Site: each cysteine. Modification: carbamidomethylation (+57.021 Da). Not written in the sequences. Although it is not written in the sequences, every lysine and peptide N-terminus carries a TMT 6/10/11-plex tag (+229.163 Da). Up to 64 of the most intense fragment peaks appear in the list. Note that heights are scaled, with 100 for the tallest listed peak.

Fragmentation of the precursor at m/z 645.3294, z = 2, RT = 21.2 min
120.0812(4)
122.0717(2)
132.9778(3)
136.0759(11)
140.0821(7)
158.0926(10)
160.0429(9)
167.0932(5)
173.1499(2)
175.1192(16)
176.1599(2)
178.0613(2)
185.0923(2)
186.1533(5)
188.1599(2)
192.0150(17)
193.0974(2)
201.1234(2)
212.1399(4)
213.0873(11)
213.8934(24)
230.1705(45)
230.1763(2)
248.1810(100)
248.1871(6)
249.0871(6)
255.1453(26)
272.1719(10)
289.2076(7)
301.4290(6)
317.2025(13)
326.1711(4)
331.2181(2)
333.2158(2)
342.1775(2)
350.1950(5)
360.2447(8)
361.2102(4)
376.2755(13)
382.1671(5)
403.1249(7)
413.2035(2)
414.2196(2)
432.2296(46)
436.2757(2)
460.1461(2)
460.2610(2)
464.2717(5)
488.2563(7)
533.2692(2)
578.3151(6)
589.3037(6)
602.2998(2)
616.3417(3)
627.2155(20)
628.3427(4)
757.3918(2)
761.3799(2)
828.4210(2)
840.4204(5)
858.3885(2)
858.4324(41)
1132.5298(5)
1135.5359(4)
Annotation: y1 (175.12); y2 (272.17); y5 (533.27); y7 (761.38); y8 (858.43); b1 (317.20); b2 (432.23); b5 (757.39); y1-17 (158.09); y2-17 (255.15); y3-17 (342.18); y6-18 (628.34); y8-18 (840.42); b2-18 (414.22); a1 (289.21); int PDL (326.17); int PDLS (413.20); intact tag (230.17)
Assignment: SDPDLSSSPR - 0.99
Modifications: only the fixed ones | Monoisotopic mass: 1288.6462 Da | Share of listed intensity explained: 41% | Protein: Serine/threonine-protein kinase BRSK1 (Brsk1, Q5RJI5) | Residues: 751-760 | Order not shown by the fragments: D4-L5

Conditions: The material is from Mus musculus. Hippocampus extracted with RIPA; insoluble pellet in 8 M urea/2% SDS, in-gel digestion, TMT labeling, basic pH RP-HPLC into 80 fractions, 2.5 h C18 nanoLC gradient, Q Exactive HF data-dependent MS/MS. Sample conditions: run type: fraction series; material: hippocampus; time: 12 months of age; extract: RIPA-insoluble fraction (8 M urea, 2% SDS); tmt mix: wild type and N40K transgenic; fraction: 15. The enzyme used for digestion was trypsin. Spectra were acquired by HCD fragmentation; the instrument was Q Exactive HF.